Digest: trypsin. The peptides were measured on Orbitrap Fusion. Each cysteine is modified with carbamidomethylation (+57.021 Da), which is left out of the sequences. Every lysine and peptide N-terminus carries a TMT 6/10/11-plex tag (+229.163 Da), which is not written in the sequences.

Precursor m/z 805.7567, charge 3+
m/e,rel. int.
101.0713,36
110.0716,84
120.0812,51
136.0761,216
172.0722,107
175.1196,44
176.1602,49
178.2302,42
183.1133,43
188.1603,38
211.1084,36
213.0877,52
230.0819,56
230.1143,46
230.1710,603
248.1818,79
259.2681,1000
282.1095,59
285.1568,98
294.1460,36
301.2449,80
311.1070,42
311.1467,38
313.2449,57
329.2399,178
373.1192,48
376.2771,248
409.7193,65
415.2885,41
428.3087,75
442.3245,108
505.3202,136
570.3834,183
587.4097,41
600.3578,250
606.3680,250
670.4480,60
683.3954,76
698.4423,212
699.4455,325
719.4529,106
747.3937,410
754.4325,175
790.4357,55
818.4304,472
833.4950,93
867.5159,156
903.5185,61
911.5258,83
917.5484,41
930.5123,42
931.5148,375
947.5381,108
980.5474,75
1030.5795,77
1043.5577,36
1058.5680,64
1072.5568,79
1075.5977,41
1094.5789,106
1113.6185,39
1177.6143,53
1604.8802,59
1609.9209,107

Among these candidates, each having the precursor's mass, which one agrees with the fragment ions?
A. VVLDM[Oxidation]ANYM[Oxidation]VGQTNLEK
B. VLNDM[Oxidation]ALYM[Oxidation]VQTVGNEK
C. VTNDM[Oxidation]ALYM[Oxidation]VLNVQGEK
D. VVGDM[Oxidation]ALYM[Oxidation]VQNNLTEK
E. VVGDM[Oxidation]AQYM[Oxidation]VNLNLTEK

It's D: VVGDM[Oxidation]ALYM[Oxidation]VQNNLTEK. Per candidate, the matched b and y ions number 5 for A, 5 for B, 4 for C, 14 for D and 10 for E.

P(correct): 0.99
Peak labels: 376.2771 [y1], 505.3202 [y2], 606.3680 [y3], 719.4529 [y4], 833.4950 [y5], 947.5381 [y6], 1075.5977 [y7], 329.2399 [b1], 428.3087 [b2], 600.3578 [b4], 747.3937 [b5], 818.4304 [b6], 931.5148 [b7], 1094.5789 [b8], 930.5123 [y6-17], 1058.5680 [y7-17], 1604.8802 [y12-64], 683.3954 [b5-64], 754.4325 [b6-64], 867.5159 [b7-64], 1030.5795 [b8-64], 1177.6143 [b9-64], 301.2449 [a1], 790.4357 [a6], 903.5185 [a7], 311.1070 [internal YM[Oxidation]], 101.0713 [immonium Q], 136.0761 [immonium Y], 230.1710 [whole tag]